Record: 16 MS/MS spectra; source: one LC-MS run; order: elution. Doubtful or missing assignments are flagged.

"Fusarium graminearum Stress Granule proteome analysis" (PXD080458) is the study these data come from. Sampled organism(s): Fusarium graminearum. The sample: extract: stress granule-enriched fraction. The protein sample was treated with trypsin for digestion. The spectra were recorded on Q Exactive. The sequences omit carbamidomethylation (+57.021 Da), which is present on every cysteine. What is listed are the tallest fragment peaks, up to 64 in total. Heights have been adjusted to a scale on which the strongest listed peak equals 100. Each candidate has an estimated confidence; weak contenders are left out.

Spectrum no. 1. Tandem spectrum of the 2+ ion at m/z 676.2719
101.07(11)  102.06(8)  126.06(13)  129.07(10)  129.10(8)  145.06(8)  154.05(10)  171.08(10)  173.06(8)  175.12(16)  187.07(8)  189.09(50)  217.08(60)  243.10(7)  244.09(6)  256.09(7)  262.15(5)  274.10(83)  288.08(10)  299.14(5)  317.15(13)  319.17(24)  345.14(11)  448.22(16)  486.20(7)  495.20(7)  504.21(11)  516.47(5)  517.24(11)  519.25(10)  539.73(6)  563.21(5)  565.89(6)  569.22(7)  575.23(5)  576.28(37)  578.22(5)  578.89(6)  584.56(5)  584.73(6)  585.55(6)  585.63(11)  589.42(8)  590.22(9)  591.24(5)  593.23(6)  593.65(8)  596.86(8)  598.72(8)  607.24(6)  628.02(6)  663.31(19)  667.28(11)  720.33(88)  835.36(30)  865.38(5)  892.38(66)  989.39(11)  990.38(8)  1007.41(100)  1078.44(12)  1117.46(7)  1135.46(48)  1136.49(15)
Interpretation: SEGAN(deam)GDGSGAEGSR (prob. 0.99)
Error: +0.6 ppm
Neutral mass: 1350.529 Da
Order not fixed by the main ion series: S1-E2
Fragment assignments: internal-GA-CO (101.07) | imm E (102.06) | internal-GA (129.07) | internal-GS (145.06) | internal-N(deam)G (173.06) | y1 (175.12) | internal-EG (187.07) | a2 (189.09) | b2 (217.08) | internal-GAN(deam) (244.09) | b3-H2O (256.09) | y2 (262.15) | b3 (274.10) | internal-N(deam)GD (288.08) | a4 (317.15) | y3 (319.17) | b4 (345.14) | y4 (448.22) | y11-H2O++ (495.20) | y11++ (504.21) | y5 (519.25) | y12++ (539.73) | y6 (576.28) | y7 (663.31) | y8 (720.33) | y9 (835.36) | y10 (892.38) | y11-H2O (989.39) | y11-NH3 (990.38) | y11 (1007.41) | y12 (1078.44) | y13-H2O (1117.46) | y13 (1135.46)

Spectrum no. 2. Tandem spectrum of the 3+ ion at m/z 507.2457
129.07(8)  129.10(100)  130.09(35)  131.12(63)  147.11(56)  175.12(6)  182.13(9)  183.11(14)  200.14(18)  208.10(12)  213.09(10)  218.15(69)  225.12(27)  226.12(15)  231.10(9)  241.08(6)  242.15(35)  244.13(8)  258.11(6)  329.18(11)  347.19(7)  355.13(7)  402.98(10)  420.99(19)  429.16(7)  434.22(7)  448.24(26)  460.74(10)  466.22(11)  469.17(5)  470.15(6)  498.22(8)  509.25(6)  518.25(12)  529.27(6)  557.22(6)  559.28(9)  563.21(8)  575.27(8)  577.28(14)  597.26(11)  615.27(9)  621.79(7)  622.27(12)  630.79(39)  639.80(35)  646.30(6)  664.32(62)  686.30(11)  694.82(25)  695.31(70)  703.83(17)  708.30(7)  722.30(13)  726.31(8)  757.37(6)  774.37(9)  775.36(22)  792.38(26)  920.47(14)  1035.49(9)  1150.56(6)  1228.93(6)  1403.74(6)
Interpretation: LQENDKQSETEAK (prob. 0.99)
Error: -0.6 ppm
Neutral mass: 1518.715 Da
Order not fixed by the main ion series: none
Fragment assignments: y1-H2O (129.10) | y1-NH3 (130.09) | y1 (147.11) | y2-H2O (200.14) | internal-ET-H2O (213.09) | y2 (218.15) | b2-NH3 (225.12) | internal-ET (231.10) | b2 (242.15) | internal-DK (244.13) | internal-QE (258.11) | y3-H2O (329.18) | y3 (347.19) | y4 (448.24) | y8++ (460.74) | y9-H2O++ (509.25) | y9++ (518.25) | y5-H2O (559.28) | y10++ (575.27) | y5 (577.28) | y11-H2O++ (630.79) | y11++ (639.80) | y6-H2O (646.30) | y6 (664.32) | y12-H2O++ (694.82) | y12-NH3++ (695.31) | y12++ (703.83) | y7-H2O (774.37) | y7-NH3 (775.36) | y7 (792.38) | y8 (920.47) | y9 (1035.49)

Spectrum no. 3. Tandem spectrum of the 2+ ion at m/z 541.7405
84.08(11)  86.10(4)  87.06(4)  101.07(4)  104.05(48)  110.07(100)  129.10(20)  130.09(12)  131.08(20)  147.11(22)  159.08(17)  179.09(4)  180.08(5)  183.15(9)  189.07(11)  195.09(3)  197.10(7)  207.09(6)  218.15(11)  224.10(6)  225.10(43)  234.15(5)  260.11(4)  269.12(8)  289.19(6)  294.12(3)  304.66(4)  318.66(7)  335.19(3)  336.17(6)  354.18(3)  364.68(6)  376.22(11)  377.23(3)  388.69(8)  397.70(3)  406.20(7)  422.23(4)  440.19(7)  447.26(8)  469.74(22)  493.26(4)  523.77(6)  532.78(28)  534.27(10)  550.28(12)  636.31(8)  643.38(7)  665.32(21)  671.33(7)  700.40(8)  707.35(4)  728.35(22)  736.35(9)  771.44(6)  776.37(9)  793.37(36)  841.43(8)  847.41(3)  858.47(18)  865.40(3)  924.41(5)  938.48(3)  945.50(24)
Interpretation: SAMGAN(deam)GASTSK (prob. 0.99)
Error: -4.2 ppm
Neutral mass: 1081.466 Da
Order not fixed by the main ion series: S1-A2
Fragment assignments: imm K-NH3 (84.08) | imm M (104.05) | y1-H2O (129.10) | y1-NH3 (130.09) | a2 (131.08) | y1 (147.11) | b2 (159.08) | y2 (234.15) | internal-AMG (260.11) | y3 (335.19) | y4 (422.23) | y5 (493.26) | y6 (550.28) | y7 (665.32) | y8 (736.35) | y9 (793.37) | y10 (924.41)

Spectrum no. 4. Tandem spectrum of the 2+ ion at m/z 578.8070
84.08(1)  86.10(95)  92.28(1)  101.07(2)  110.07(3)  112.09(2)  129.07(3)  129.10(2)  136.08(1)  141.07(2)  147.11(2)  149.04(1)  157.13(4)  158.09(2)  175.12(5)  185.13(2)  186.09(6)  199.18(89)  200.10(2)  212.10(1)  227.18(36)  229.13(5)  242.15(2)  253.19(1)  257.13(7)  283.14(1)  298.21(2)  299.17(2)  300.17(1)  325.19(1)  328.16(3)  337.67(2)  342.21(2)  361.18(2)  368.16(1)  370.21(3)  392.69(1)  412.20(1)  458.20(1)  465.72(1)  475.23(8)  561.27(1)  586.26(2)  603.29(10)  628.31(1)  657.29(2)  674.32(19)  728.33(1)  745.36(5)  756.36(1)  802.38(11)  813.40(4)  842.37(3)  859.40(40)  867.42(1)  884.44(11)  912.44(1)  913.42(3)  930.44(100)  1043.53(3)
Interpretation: LIAGGAAQNS(fo)AR (prob. 0.85)
Error: -0.2 ppm
Neutral mass: 1155.599 Da
Order not fixed by the main ion series: S10-A11
Fragment assignments: imm L/I (86.10) | imm Q (101.07) | imm R-NH3 (112.09) | internal-AG (129.07) | internal-IA-CO (157.13) | y1-NH3 (158.09) | y1 (175.12) | internal-IA (185.13) | internal-AGG (186.09) | a2 (199.18) | internal-AQ (200.10) | b2 (227.18) | y2-NH3 (229.13) | internal-IAG (242.15) | internal-AGGA (257.13) | b3 (298.21) | internal-IAGG (299.17) | internal-GAAQ (328.16) | y6++ (337.67) | y3 (361.18) | y8-H2O++ (392.69) | y4-NH3 (458.20) | y10++ (465.72) | y4 (475.23) | y5-NH3 (586.26) | y5 (603.29) | y6-NH3 (657.29) | y6 (674.32) | y7-NH3 (728.33) | y7 (745.36) | y8 (802.38) | y9-NH3 (842.37) | y9 (859.40) | y10-H2O (912.44) | y10-NH3 (913.42) | y10 (930.44) | y11 (1043.53)

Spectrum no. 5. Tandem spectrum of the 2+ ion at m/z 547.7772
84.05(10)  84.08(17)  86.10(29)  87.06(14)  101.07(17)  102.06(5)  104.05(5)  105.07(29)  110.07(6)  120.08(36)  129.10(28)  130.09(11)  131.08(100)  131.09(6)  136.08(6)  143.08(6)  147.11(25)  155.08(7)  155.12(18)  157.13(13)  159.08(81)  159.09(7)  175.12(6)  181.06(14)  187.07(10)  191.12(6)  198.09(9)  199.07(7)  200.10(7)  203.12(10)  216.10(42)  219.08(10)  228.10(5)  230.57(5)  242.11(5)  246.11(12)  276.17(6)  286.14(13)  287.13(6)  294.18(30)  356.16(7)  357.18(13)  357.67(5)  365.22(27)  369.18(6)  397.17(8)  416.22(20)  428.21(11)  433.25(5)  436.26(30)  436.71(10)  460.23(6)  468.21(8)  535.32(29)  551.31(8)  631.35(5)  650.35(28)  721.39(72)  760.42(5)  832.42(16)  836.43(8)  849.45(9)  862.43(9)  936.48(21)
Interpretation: SASQADVAAFK (prob. 0.99)
Error: -0.5 ppm
Neutral mass: 1093.540 Da
Peptide ends: one end was not made by the enzyme
Order not fixed by the main ion series: S1-A2
Fragment assignments: imm Q-NH3 (84.05) | imm K-NH3 (84.08) | imm Q (101.07) | imm F (120.08) | y1-H2O (129.10) | y1-NH3 (130.09) | a2 (131.08) | internal-AA (143.08) | y1 (147.11) | b2 (159.08) | internal-AD (187.07) | internal-SQ-H2O (198.09) | internal-QA (200.10) | internal-SQ (216.10) | b3-H2O (228.10) | b3 (246.11) | y2-H2O (276.17) | internal-ADV (286.14) | internal-ASQ (287.13) | y2 (294.18) | b4-H2O (356.16) | internal-ADVA (357.18) | y3 (365.22) | y8-H2O++ (416.22) | y4 (436.26) | y9-NH3++ (460.23) | y5 (535.32) | y6 (650.35) | y7 (721.39) | y8-NH3 (832.42) | y8 (849.45) | y9 (936.48)

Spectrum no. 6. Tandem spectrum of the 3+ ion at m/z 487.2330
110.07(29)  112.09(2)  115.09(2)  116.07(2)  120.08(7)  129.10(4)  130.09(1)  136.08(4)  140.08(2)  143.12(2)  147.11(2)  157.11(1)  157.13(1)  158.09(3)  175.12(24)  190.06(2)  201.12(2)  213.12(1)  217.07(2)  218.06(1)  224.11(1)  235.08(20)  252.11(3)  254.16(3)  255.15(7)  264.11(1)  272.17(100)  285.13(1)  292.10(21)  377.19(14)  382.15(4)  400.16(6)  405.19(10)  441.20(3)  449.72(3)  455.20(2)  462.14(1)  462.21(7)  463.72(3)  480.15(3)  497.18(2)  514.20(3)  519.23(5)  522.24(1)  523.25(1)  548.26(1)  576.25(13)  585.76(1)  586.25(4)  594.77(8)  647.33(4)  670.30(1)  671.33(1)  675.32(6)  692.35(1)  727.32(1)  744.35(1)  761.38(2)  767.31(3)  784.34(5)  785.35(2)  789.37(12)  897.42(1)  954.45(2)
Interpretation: not identified
Neutral mass: 1458.677 Da

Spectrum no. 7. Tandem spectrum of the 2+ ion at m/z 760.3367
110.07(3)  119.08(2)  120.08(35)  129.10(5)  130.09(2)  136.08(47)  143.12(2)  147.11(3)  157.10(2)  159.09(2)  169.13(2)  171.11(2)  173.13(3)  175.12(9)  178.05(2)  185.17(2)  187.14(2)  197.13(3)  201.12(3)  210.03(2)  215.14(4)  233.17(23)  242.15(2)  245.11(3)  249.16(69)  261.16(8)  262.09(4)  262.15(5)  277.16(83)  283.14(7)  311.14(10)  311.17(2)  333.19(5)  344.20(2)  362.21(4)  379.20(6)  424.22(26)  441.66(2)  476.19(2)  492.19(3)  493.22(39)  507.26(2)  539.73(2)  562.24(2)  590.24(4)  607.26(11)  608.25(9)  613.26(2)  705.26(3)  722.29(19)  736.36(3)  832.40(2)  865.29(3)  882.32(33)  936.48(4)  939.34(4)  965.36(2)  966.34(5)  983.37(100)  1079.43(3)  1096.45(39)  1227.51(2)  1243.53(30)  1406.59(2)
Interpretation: LYFITCNN(deam)CASR (prob. 0.80); alternatively LYFITCN(deam)NCASR (prob. 0.20)
Neutral mass: 1518.659 Da
Fragment assignments, taking the likeliest candidate: imm F (120.08) | imm Y (136.08) | y1 (175.12) | internal-IT-CO (187.14) | internal-IT-H2O (197.13) | internal-IT (215.14) | internal-FI-CO (233.17) | a2 (249.16) | internal-FI (261.16) | internal-TC (262.09) | y2 (262.15) | b2 (277.16) | internal-YF-CO (283.14) | internal-YF (311.14) | y3 (333.19) | internal-FIT-H2O (344.20) | internal-FIT (362.21) | b3 (424.22) | y7++ (441.66) | y4-NH3 (476.19) | y8++ (492.19) | y4 (493.22) | y9-H2O++ (539.73) | y5-H2O (590.24) | y5 (608.25) | y10-H2O++ (613.26) | y6-NH3 (705.26) | y6 (722.29) | y7-NH3 (865.29) | y7 (882.32) | y8-H2O (965.36) | y8-NH3 (966.34) | y8 (983.37) | y9-NH3 (1079.43) | y9 (1096.45) | y10 (1243.53) | y11 (1406.59)

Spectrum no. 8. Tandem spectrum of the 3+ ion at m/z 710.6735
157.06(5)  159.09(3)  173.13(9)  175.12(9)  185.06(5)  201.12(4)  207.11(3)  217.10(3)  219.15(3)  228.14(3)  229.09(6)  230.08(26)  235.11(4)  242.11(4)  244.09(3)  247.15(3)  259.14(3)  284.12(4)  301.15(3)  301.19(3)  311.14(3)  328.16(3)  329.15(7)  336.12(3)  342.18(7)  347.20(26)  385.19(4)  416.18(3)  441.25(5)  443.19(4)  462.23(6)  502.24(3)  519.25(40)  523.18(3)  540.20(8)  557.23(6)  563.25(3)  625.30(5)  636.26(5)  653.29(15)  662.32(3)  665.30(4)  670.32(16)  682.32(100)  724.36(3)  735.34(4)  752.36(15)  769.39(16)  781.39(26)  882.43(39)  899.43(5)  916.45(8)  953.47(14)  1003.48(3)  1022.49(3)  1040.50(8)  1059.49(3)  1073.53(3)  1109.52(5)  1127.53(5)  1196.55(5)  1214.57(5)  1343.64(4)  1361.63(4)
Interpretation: NN(deam)VNNIVFSSSATVYGDATR (prob. 0.70); alternatively N(deam)NVNNIVFSSSATVYGDATR (prob. 0.15); alternatively NNVN(deam)NIVFSSSATVYGDATR (prob. 0.10)
Neutral mass: 2128.999 Da
Fragment assignments, taking the likeliest candidate: internal-TV-CO (173.13) | y1 (175.12) | internal-TV (201.12) | internal-FS-CO (207.11) | internal-FS-H2O (217.10) | internal-VF-CO (219.15) | internal-NI (228.14) | internal-NN (229.09) | b2 (230.08) | internal-FS (235.11) | internal-GDA (244.09) | internal-VF (247.15) | y2-NH3 (259.14) | a3 (301.15) | b3-H2O (311.14) | internal-VNN (328.16) | b3 (329.15) | internal-YGD (336.12) | internal-NNI (342.18) | y3 (347.20) | internal-VNNI (441.25) | b4 (443.19) | y4 (462.23) | y5 (519.25) | b5-NH3 (540.20) | b5 (557.23) | b6-NH3 (653.29) | b6 (670.32) | y6 (682.32) | b7-NH3 (752.36) | b7 (769.39) | y7 (781.39) | y8 (882.43) | b8-NH3 (899.43) | b8 (916.45) | y9 (953.47) | b9 (1003.48) | y10-H2O (1022.49) | y10 (1040.50) | y11-H2O (1109.52) | y11 (1127.53) | y12-H2O (1196.55) | y12 (1214.57) | y13-H2O (1343.64) | y13 (1361.63)

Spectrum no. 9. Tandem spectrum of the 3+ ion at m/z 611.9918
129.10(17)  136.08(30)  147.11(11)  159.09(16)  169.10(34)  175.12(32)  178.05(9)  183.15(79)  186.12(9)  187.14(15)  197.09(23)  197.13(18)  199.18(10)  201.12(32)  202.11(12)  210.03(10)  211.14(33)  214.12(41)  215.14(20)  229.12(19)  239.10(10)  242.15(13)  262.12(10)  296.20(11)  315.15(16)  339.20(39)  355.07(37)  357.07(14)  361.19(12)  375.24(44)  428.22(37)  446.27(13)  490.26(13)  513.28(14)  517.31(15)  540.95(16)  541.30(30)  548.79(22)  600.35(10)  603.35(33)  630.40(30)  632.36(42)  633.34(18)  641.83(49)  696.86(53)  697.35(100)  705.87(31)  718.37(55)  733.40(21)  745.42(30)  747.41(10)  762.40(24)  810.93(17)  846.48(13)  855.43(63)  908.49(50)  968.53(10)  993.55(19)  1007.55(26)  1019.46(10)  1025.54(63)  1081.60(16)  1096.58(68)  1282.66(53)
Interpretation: no reliable match
Neutral mass: 1832.954 Da

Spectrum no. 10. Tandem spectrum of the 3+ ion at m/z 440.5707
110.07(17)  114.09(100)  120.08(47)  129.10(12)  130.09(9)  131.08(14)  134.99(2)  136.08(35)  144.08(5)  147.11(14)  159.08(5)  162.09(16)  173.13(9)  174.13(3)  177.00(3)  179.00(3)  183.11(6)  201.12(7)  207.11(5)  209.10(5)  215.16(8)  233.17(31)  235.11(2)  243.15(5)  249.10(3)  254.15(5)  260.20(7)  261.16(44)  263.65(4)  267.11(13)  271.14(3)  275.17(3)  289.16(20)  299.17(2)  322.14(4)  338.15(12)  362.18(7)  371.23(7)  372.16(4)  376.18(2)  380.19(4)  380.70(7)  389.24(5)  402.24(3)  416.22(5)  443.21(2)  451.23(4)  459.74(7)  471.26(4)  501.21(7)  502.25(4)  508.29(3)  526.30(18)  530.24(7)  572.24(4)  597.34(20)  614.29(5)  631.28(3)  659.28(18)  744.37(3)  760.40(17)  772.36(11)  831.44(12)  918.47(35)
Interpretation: (ac)-VFISAYAHELK (prob. 0.85)
Error: -1.4 ppm
Neutral mass: 1318.690 Da
Order not fixed by the main ion series: V1-F2
Fragment assignments: imm H (110.07) | a1 (114.09) | imm F (120.08) | y1-H2O (129.10) | y1-NH3 (130.09) | internal-SA-CO (131.08) | imm Y (136.08) | y1 (147.11) | internal-SA (159.08) | internal-IS-CO (173.13) | internal-IS-H2O (183.11) | internal-IS (201.12) | internal-AY-CO (207.11) | internal-AH (209.10) | internal-AY (235.11) | internal-HE-H2O (249.10) | y2 (260.20) | a2 (261.16) | y4++ (263.65) | internal-HE (267.11) | b2-H2O (271.14) | b2 (289.16) | y5++ (299.17) | internal-SAY (322.14) | internal-AHE (338.15) | internal-HEL-H2O (362.18) | y3-H2O (371.23) | internal-HEL (380.19) | y6++ (380.70) | y3 (389.24) | b3 (402.24) | y7++ (416.22) | internal-AYAH (443.21) | internal-AHEL (451.23) | y8++ (459.74) | b4-H2O (471.26) | internal-YAHE (501.21) | y4-H2O (508.29) | y4 (526.30) | y5 (597.34) | y6 (760.40) | y7 (831.44) | y8 (918.47)

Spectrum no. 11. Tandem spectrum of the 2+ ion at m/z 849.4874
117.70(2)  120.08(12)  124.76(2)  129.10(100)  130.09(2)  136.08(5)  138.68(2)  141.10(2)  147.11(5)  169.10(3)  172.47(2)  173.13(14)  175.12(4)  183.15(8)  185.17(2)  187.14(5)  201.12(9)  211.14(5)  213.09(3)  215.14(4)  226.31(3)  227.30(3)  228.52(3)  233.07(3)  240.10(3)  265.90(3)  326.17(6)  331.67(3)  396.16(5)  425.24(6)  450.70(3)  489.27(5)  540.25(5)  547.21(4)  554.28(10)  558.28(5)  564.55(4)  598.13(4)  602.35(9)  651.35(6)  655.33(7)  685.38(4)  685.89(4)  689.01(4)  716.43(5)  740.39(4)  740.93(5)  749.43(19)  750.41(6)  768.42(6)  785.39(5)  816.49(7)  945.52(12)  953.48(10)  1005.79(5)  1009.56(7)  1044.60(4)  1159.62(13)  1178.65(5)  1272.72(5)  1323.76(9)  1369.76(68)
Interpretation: SIKPLDVETIIQS(fo)VK (prob. 0.85)
Error: -0.5 ppm
Neutral mass: 1696.960 Da
Order not fixed by the main ion series: S1-I2, T9-I10, Q12-V14
Fragment assignments: y1-H2O (129.10) | y1-NH3 (130.09) | y1 (147.11) | a2 (173.13) | b2 (201.12) | internal-PLD (326.17) | internal-PLDV (425.24) | y4 (489.27) | internal-PLDVE (554.28) | y5 (602.35) | internal-PLDVET (655.33) | y12++ (685.38) | y13++ (749.43) | y7 (816.49) | y8 (945.52) | y9 (1044.60) | y10 (1159.62) | y11 (1272.72) | y12 (1369.76)

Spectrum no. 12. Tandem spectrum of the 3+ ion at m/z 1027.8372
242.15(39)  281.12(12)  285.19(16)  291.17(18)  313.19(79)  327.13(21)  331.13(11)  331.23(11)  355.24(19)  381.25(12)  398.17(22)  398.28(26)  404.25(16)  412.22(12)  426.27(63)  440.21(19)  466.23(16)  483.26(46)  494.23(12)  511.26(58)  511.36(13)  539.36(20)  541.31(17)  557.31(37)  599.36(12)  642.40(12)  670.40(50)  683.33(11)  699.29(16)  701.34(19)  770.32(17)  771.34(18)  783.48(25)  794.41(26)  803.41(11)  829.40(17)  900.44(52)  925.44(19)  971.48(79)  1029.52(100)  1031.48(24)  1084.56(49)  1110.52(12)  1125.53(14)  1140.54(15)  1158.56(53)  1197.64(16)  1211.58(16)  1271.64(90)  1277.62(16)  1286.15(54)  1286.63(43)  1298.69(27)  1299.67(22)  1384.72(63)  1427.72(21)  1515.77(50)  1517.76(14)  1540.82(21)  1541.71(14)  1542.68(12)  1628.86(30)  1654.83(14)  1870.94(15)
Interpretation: APS(fo)NLPSVMNATSQDIETLLAAQCHLGSK (prob. 0.85)
Error: -0.3 ppm
Neutral mass: 3080.490 Da
Order not fixed by the main ion series: A1-N4, P6-V8, N10-A11, S13-D15, G27-K29
Fragment assignments: y3 (291.17) | internal-PS(fo)N (327.13) | internal-SQD (331.13) | b4 (398.17) | y4 (404.25) | internal-NLPS (412.22) | internal-PS(fo)NL (440.21) | a5 (483.26) | b5-NH3 (494.23) | b5 (511.26) | y5 (541.31) | y6-H2O (683.33) | y6 (701.34) | b8 (794.41) | y7 (829.40) | y8 (900.44) | b9 (925.44) | y9 (971.48) | y10 (1084.56) | b11 (1110.52) | y11 (1197.64) | b12 (1211.58) | y24-NH3++ (1277.62) | y24++ (1286.15) | y12 (1298.69) | y13 (1427.72) | y14 (1540.82) | b15 (1541.71) | y17 (1870.94)

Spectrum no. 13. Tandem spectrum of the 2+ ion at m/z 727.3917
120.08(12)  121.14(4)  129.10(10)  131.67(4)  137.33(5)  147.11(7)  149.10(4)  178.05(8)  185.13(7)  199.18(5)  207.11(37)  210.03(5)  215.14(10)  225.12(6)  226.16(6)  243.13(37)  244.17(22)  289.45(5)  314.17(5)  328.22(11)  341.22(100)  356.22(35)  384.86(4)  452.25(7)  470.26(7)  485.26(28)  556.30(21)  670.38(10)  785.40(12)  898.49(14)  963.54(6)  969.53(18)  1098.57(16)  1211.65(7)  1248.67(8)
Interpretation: (fo)-TLLEAIDSIEPPK (prob. 0.60); alternatively T(fo)LLEAIDSIEPPK (prob. 0.30)
Neutral mass: 1452.769 Da
Fragment assignments, taking the likeliest candidate: y1-H2O (129.10) | y1 (147.11) | internal-AI (185.13) | a2 (215.14) | b2-H2O (225.12) | y2-H2O (226.16) | b2 (243.13) | y2 (244.17) | internal-LEA (314.17) | a3 (328.22) | y3 (341.22) | b3 (356.22) | y4-H2O (452.25) | y4 (470.26) | b4 (485.26) | b5 (556.30) | y6 (670.38) | y7 (785.40) | y8 (898.49) | y9 (969.53) | y10 (1098.57) | y11 (1211.65)

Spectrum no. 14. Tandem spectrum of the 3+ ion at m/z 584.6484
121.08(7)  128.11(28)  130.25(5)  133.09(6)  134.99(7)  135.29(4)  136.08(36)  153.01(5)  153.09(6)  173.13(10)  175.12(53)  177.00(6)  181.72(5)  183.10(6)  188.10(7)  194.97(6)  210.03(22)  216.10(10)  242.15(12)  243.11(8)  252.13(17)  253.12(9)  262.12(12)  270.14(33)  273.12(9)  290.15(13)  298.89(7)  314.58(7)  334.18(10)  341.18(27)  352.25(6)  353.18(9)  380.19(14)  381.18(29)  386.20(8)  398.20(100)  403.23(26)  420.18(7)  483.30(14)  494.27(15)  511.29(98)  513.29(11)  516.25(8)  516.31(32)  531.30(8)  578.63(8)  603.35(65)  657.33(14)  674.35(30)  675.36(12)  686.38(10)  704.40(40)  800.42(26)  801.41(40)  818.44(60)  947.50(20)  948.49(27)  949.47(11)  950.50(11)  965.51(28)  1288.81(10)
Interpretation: (ac)-INAGLYIFNTSILDR (prob. 0.90)
Error: -1.1 ppm
Neutral mass: 1750.923 Da
Order not fixed by the main ion series: I1-N2
Fragment assignments: a1 (128.11) | imm Y (136.08) | y1 (175.12) | internal-NT-CO (188.10) | internal-NT (216.10) | a2 (242.15) | internal-NAG (243.11) | b2-H2O (252.13) | b2-NH3 (253.12) | internal-FN (262.12) | b2 (270.14) | y2-NH3 (273.12) | y2 (290.15) | internal-GLY (334.18) | b3 (341.18) | b4-H2O (380.19) | b4-NH3 (381.18) | y3-NH3 (386.20) | b4 (398.20) | y3 (403.23) | a5 (483.30) | b5-NH3 (494.27) | b5 (511.29) | y4 (516.31) | y5 (603.35) | b6-NH3 (657.33) | b6 (674.35) | y6-H2O (686.38) | y6 (704.40) | y7-H2O (800.42) | y7-NH3 (801.41) | y7 (818.44) | y8-H2O (947.50) | y8-NH3 (948.49) | y8 (965.51)

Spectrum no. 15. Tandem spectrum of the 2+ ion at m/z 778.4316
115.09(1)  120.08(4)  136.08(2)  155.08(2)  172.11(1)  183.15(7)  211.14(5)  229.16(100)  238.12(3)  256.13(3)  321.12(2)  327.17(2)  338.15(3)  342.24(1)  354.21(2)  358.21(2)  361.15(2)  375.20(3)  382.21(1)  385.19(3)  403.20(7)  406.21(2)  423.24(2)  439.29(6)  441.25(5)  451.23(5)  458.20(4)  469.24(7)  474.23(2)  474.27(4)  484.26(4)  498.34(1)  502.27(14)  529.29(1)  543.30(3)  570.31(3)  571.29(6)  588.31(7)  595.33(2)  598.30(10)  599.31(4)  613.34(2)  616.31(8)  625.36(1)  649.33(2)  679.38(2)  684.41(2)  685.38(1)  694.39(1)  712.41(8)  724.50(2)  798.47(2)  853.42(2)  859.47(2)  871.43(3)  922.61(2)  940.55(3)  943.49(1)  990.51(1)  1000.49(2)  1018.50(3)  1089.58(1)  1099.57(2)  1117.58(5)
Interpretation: SGGGPLFPGTFVPLPL (prob. 0.90)
Error: +2.6 ppm
Neutral mass: 1554.849 Da
Peptide ends: one end was not made by the enzyme
Order not fixed by the main ion series: S1-L6, P8-T10, P15-L16
Fragment assignments: imm F (120.08) | internal-GP (155.08) | y2-H2O (211.14) | y2 (229.16) | internal-PGT-H2O (238.12) | internal-PGT (256.13) | b5-H2O (338.15) | y3 (342.24) | internal-PLF (358.21) | internal-FPGT (403.20) | y4 (439.29) | a6 (441.25) | b6-H2O (451.23) | b6 (469.24) | internal-PGTFV (502.27) | a7 (588.31) | b7-H2O (598.30) | internal-PLFPGT (613.34) | b7 (616.31) | b10-H2O (853.42) | b10 (871.43) | y9 (940.55) | a11 (990.51) | b11-H2O (1000.49) | b11 (1018.50) | a12 (1089.58) | b12-H2O (1099.57) | b12 (1117.58)

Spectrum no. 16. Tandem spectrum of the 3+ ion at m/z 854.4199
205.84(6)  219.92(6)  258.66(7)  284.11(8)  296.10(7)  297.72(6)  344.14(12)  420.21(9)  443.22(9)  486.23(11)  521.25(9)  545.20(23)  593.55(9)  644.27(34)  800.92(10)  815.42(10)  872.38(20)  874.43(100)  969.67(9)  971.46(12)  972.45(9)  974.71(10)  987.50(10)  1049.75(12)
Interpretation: (ac)-VCQDVLDVLDDFLIPNAATGESK (prob. 0.40)
Neutral mass: 2560.238 Da
Fragment assignments: b2-H2O (284.11) | internal-LDD (344.14) | y4 (420.21) | internal-DVLD (443.22) | y5 (521.25) | b4 (545.20) | b5 (644.27) | b7 (872.38) | y9 (874.43) | b8 (971.46) | y10 (987.50)